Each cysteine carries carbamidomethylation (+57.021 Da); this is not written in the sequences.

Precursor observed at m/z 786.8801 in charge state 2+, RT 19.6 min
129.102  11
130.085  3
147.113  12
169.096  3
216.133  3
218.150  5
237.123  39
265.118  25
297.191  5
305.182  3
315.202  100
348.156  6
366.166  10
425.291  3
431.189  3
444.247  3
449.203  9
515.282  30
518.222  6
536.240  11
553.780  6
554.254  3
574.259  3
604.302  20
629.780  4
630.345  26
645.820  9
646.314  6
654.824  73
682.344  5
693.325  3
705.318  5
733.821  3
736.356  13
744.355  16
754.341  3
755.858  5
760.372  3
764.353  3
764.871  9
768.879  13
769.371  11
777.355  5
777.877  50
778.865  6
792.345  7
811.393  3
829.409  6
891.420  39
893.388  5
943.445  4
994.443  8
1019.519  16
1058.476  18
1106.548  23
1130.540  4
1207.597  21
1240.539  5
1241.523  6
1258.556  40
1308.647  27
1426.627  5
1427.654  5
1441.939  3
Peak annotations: 147.113 = y(1), 218.150 = y(2), 315.202 = y(3), 444.247 = y(4), 515.282 = y(5), 744.355 = y(7), 891.420 = y(8), 1019.519 = y(9), 1106.548 = y(10), 553.780 = y(10)++, 1207.597 = y(11), 604.302 = y(11)++, 1308.647 = y(12), 654.824 = y(12)++, 736.356 = y(13)++, 265.118 = b(2), 366.166 = b(3), 682.344 = b(6), 829.409 = b(7), 943.445 = b(8), 1058.476 = b(9), 1258.556 = b(11), 629.780 = b(11)++, 129.102 = y(1)-H2O, 130.085 = y(1)-NH3, 297.191 = y(3)-H2O, 645.820 = y(12)-H2O++, 646.314 = y(12)-NH3++, 348.156 = b(3)-H2O, 449.203 = b(4)-H2O, 536.240 = b(5)-H2O, 811.393 = b(7)-H2O, 1240.539 = b(11)-H2O, 1241.523 = b(11)-NH3, 705.318 = b(13)-NH3++, 237.123 = a(2), 777.877 = precursor-H2O++, 169.096 = internal PA, 216.133 = internal SK
Top hit: TYTTSKFNDAEPAK
Conf.: 0.99
Alternative assignments: n/a
Modified residues: none; Bond coverage: 13 of 13; Observed mass: 1571.746 Da

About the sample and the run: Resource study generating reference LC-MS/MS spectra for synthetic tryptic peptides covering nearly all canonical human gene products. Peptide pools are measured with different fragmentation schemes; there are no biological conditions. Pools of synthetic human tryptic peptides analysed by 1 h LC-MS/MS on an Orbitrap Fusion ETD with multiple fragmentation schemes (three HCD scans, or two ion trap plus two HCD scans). Frag. method: HCD. Source: synthetic peptides.